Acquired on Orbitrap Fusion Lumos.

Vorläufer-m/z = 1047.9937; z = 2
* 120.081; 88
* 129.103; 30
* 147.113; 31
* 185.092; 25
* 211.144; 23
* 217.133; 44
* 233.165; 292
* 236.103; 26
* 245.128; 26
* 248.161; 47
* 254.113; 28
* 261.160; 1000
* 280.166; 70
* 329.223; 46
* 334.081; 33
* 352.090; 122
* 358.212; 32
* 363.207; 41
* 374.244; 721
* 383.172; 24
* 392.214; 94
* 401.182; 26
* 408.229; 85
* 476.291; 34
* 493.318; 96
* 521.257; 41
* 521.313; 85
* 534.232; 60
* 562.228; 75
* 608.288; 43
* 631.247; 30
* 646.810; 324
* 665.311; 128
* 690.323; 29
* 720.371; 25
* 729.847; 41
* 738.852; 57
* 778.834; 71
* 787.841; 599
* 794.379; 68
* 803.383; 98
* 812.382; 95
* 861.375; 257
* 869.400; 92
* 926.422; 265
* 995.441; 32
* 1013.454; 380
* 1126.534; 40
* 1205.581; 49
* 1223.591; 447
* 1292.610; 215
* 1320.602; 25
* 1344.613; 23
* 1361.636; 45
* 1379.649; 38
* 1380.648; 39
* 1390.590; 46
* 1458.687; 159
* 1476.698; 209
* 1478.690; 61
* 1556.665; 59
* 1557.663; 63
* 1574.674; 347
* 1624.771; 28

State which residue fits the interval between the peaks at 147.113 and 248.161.
A difference of 101.048 is observed; it matches threonine (T), residue mass 101.048.

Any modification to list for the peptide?
Yes, list phosphorylation on S7.

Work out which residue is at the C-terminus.
Lysine, i.e. K.

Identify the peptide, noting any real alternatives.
{"LFLFPSS[Phospho]PISGGFGSEGSTK": "very high"}

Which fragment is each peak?
147.113 y1; 248.161 y2; 392.214 y4; 521.257 y5; 608.288 y6; 665.311 y7; 812.382 y8; 869.400 y9; 926.422 y10; 1013.454 y11; 1126.534 y12; 1223.591 y13; 1390.590 y14; 787.841 y16^2+; 861.375 y17^2+; 261.160 b2; 374.244 b3; 521.313 b4; 129.103 y1-H2O; 995.441 y11-H2O; 1205.581 y13-H2O; 1292.610 y14-H3PO4; 646.810 y14-H3PO4^2+; 1379.649 y15-H3PO4; 690.323 y15-H3PO4^2+; 738.852 y16-H3PO4^2+; 778.834 y16-H2O^2+; 233.165 a2; 493.318 a4; 185.092 int(PS); 211.144 int(PI); 217.133 int(FP-CO); 245.128 int(FP); 334.081 int(PSS[Phospho]-H2O); 352.090 int(PSS[Phospho]); 358.212 int(LFP); 408.229 int(FLF); 562.228 int(PSS[Phospho]PI); 120.081 F immonium; 1380.648 y15-H3PO4 M+1

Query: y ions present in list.
y1, y2, y4, y5, y6, y7, y8, y9, y10, y11, y12, y13, y14, y16 and y17.